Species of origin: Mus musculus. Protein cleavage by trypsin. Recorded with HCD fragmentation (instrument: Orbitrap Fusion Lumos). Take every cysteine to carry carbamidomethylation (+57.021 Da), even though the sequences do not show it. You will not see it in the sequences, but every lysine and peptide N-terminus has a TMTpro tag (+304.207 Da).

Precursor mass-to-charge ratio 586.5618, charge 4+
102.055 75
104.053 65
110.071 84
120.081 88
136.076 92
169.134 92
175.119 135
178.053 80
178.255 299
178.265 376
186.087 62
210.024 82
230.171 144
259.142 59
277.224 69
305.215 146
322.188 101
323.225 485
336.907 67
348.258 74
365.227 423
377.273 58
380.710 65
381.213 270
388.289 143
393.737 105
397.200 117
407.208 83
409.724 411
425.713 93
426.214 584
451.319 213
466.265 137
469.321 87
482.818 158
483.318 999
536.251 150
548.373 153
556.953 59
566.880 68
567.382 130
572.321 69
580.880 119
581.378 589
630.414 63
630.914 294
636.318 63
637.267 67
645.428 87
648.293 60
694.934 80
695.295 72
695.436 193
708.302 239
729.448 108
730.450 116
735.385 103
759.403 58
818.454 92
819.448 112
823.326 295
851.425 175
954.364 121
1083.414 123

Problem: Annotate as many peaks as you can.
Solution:
102.055: imm(E)
104.053: imm(M)
175.119: y1
259.142: y2-NH3
305.215: cleaved tag
407.208: y3
483.318: b3^2+
536.251: y4
581.378: b5^2+
630.914: b6^2+
695.436: b7^2+
708.302: y6
823.326: y7
954.364: y8
1083.414: y9

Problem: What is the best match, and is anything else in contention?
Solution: VEKPVVEMDGDEMTR
Confidence: confident, 99%

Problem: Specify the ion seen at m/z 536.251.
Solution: The peak at m/z 536.251 is y4: the last 4 residues (EMTR), charge 1+.

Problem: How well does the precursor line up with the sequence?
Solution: The computed m/z is 586.5600; the error is therefore +3.1 ppm.

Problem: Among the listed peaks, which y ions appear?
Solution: y1, y3, y4, y6, y7, y8 and y9.